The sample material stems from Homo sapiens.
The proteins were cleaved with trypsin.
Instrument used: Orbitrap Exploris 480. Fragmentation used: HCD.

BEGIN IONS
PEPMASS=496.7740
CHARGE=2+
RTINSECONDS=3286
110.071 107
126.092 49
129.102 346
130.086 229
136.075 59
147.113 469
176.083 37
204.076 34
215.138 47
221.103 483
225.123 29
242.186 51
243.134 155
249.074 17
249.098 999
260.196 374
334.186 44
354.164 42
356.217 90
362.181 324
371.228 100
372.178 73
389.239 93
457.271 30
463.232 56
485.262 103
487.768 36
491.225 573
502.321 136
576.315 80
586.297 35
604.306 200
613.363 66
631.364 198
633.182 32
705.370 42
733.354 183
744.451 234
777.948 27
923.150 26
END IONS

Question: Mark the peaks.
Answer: 147.113 -> y1 +K | 260.196 -> y2 +L | 389.239 -> y3 +E | 502.321 -> y4 +I | 631.364 -> y5 +E | 744.451 -> y6 +L | 249.098 -> b2 +(-17.03)-QH | 362.181 -> b3 +L | 491.225 -> b4 +E | 604.306 -> b5 +I | 733.354 -> b6 +E | 129.102 -> y1-H2O | 130.086 -> y1-NH3 | 242.186 -> y2-H2O | 371.228 -> y3-H2O | 586.297 -> b5-H2O | 221.103 -> a2 | 334.186 -> a3 | 463.232 -> a4 | 576.315 -> a5 | 487.768 -> precursor-H2O^2 | 215.138 -> int. LE-CO | 225.123 -> int. LE-H2O | 243.134 -> int. LE | 354.164 -> int. EIE-H2O | 356.217 -> int. LEI | 372.178 -> int. EIE | 485.262 -> int. LEIE | 110.071 -> H immonium

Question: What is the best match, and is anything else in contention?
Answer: (-17.03)-QHLEIELK
ID confidence: 99%

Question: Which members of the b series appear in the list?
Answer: b2, b3, b4, b5 and b6.